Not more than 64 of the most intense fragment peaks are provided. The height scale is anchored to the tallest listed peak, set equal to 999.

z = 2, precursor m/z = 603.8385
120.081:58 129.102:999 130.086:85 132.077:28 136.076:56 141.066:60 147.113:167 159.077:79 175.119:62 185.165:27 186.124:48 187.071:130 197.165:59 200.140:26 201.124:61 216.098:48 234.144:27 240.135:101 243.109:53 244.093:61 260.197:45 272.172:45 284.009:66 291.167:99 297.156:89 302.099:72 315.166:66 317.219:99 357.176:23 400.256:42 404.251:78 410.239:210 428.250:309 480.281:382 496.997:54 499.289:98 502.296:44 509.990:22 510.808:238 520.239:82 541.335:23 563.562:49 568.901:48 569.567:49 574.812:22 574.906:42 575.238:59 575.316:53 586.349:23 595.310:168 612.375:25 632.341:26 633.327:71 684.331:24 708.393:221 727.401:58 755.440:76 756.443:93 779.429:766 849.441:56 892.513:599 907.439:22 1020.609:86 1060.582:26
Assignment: GEKLAIDYGIK
Certainty: low
Runners-up: GEKLALDYGIK [low]
Neutral mass: 1205.662 Da
What each peak is, assuming the first:
129.102	y1-H2O
130.086	y1-NH3
136.076	Imm-Y
147.113	y1
159.077	a2
187.071	b2
260.197	y2
297.156	b3-H2O
315.166	b3
317.219	y3
400.256	a4
410.239	b4-H2O
428.250	b4
480.281	y4
499.289	b5
502.296	y9-NH3 2+
510.808	y9 2+
595.310	y5
612.375	b6
708.393	y6
727.401	b7
779.429	y7
892.513	y8
1020.609	y9

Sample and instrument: The sample comes from Homo sapiens. The protease here was trypsin. How were the ions fragmented? By HCD.